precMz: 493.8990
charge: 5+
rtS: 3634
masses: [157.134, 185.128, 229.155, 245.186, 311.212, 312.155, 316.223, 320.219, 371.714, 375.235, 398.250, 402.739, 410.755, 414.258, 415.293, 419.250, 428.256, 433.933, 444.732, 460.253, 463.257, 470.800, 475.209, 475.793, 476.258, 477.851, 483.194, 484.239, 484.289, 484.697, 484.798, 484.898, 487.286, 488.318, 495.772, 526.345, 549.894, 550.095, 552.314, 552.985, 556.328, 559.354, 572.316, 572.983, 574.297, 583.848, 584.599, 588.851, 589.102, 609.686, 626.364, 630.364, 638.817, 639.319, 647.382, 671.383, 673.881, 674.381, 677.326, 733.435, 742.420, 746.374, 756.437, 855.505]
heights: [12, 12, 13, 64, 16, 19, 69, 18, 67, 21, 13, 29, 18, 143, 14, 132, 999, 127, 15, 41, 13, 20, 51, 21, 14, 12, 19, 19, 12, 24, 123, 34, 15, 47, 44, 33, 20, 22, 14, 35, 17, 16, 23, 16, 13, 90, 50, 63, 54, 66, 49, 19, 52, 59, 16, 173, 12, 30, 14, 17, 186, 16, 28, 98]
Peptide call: GRAIKLGIIEDTTNRNRLAKLL
Estimated confidence: 90%
Chemical formula: C107H193N35O31
Theoretical neutral mass: 2464.4602 Da
Precursor mass error: -0.6 ppm
Matched intensity: 13%
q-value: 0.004
Organism: Chlamydomonas reinhardtii
Precursor neutral mass: 2464.459 Da
What each peak is: 245.19 (y2), 311.21 (b6-H2O^2), 320.22 (b6^2), 398.25 (b4), 433.93 (y11^3), 526.35 (b5), 552.99 (y14^3), 583.85 (b11^2), 609.69 (y16^3), 647.38 (y17^3)

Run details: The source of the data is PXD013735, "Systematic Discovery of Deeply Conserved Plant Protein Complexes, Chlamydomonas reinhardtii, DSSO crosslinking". Species of origin: Chlamydomonas reinhardtii. Sample details: run type: fraction series; strain: UTEX 90; material: whole-cell native extract; treatment: DSSO crosslinking (0.5 mM, 1 hour); extract: size exclusion chromatography fraction of native extract; fraction: SEC fraction 16. Digestion enzyme: chymotrypsin. The instrument was Orbitrap Fusion Lumos, and the fragmentation method was CID.